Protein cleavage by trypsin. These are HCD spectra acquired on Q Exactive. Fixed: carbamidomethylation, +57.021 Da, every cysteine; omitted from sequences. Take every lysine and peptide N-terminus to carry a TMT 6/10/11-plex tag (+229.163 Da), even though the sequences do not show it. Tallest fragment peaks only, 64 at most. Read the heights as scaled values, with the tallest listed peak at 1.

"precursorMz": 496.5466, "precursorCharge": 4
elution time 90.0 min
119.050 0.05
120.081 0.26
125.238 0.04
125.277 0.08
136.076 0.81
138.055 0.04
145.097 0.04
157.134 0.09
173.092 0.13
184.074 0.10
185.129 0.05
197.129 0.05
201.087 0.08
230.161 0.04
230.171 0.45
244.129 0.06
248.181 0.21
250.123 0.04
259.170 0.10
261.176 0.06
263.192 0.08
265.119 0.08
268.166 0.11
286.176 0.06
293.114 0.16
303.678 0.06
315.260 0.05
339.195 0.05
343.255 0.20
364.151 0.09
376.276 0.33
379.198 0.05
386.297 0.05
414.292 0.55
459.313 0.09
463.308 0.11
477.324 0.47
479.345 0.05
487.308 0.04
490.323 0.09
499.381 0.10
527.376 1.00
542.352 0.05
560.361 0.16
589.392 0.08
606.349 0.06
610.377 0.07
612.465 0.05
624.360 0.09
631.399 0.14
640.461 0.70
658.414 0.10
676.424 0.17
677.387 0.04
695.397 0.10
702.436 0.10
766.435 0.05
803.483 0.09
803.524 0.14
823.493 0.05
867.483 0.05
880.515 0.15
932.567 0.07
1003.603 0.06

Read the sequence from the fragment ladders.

The 4+ precursor at m/z 496.5466 corresponds to a neutral mass of 1982.157 Da.

The y ladder begins at 19.018 (water plus a proton) and is read from the C-terminus:
y1 376.276: +357.258 = K(+229.16)
y2 477.324: +101.048 = T
y3 624.360: +147.036 = M(+15.99)
y4 695.397: +71.037 = A
y5 766.435: +71.038 = A
y6 867.483: +101.048 = T
Final y -> MH+: 1115.68 = unidentified residues

Here is the b series, read from the N-terminus and starting from a proton (1.007):
b1 343.255: +342.248 = L/I with the terminal +229.16
b2 414.292: +71.037 = A
b3 527.376: +113.084 = L/I
b4 640.461: +113.085 = L/I
b5 803.524: +163.063 = Y
b6 932.567: +129.043 = E
b7 1003.603: +71.036 = A

Between the cleavages of b 1003.603 and y 867.483, by the precursor mass: 113.09 = L/I

LALLYEAITAAM[Oxidation]TK, calculated mass 1982.153 Da, is the peptide that was matched. The ladders do not distinguish L from I.

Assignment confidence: 99%
Peak annotations: Imm-Y (136.076), TA-CO internal (145.097), AL-CO internal (157.134), TA internal (173.092), AL internal (185.129), EA internal (201.087), y2-H2O++ (230.161), cleaved tag (230.171), TAA internal (244.129), YE-CO internal (265.119), AIT-H2O internal (268.166), AIT internal (286.176), YE internal (293.114), y3-H2O++ (303.678), a1 (315.260), y4-H2O++ (339.195), b1 (343.255), YEA internal (364.151), y1 (376.276), a2 (386.297), b2 (414.292), y2-H2O (459.313), y2 (477.324), a3 (499.381), b3 (527.376), y3-CH4SO (560.361), y3-H2O (606.349), a4 (612.465), y3 (624.360), y4-CH4SO (631.399), b4 (640.461), y4-H2O (677.387), y4 (695.397), y5-CH4SO (702.436), y5 (766.435), y6-CH4SO (803.483), b5 (803.524), y6 (867.483), b6 (932.567), b7 (1003.603)